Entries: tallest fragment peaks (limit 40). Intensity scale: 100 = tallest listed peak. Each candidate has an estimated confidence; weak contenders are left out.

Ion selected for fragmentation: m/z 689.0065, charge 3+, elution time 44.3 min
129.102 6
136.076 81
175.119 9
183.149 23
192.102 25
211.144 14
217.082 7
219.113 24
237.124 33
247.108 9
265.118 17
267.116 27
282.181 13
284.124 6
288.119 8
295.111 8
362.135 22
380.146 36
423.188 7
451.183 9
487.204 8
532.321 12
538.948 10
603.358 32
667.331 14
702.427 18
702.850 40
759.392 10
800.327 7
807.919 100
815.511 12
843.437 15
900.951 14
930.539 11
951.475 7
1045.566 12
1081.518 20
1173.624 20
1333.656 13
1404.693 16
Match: YTDAPIAC(+57.02)GADDLVATQKR [confident]
Molecular formula: C87H141N25O31S; Monoisotopic mass: 2063.9946 Da; Precursor error: +1.5 ppm; Bonds covered: 15 of 18; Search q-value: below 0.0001; Source protein: Membrane-bound NiFe hydrogenase large subunit (hydB, A0AA86DZD7); Position in protein: 138-156; Organism: Sulfurospirillum multivorans; Observed mass: 2063.998 Da; Residues whose order the peaks leave open: G9-A10, T16-K18
Peak labels:
y1+ 175.119
y4+ 532.321
y5+ 603.358
y6+ 702.427
y7+ 815.511
y8+ 930.539
y9+ 1045.566
y11+ 1173.624
y12+ 1333.656
y12++ 667.331
y13+ 1404.693
y13++ 702.850
y14++ 759.392
y15++ 807.919
y16++ 843.437
y17++ 900.951
y18++ 951.475
b2+ 265.118
b3+ 380.146
b4+ 451.183
b2-H2O+ 247.108
b3-H2O+ 362.135
a2+ 237.124
a4+ 423.188
PI-CO internal 183.149
PI internal 211.144
TD internal 217.082
API internal 282.181
DAP internal 284.124
TDA internal 288.119
imm Y 136.076

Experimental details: Species in the dataset: Sulfurospirillum multivorans and Sulfurospirillum cavolei NBRC 109482. The sample: material: cells; extract: crude extract, short SDS gel cleanup. The protease here was trypsin. Instrument: Orbitrap Fusion; fragmentation: HCD.